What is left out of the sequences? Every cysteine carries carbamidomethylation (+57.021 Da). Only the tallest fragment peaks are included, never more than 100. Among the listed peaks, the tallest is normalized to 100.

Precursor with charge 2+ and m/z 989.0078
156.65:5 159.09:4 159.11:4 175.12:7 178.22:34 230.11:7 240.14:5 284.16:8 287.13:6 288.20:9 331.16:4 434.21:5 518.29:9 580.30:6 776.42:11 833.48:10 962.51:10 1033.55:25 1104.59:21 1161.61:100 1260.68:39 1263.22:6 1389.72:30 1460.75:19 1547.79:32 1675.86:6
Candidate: VTTQSAEVGAAETTLTELR
Conf.: firm, 99%
Modified residues: none | Chemical formula: C82H141N23O33 | Precursor error: -2.6 ppm | Explained intensity: 80% | Backbone bonds with an ion: 13 of 18 | Protein match: Keratin, type I cytoskeletal 18 (KRT18, P05783) | Taxon: Homo sapiens | Cleavage: one end was not made by the enzyme
Interpreted peaks: 175.12 [y1], 288.20 [y2], 518.29 [y4], 833.48 [y7], 962.51 [y8], 1033.55 [y9], 1104.59 [y10], 1161.61 [y11], 1260.68 [y12], 1389.72 [y13], 1460.75 [y14], 1547.79 [y15], 1675.86 [y16], 284.16 [b3-H2O], 230.11 [int. TQ], 287.13 [int. QSA]

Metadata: The sample is from Homo sapiens. Digestion enzyme: trypsin. For these measurements the instrument was Orbitrap Fusion Lumos.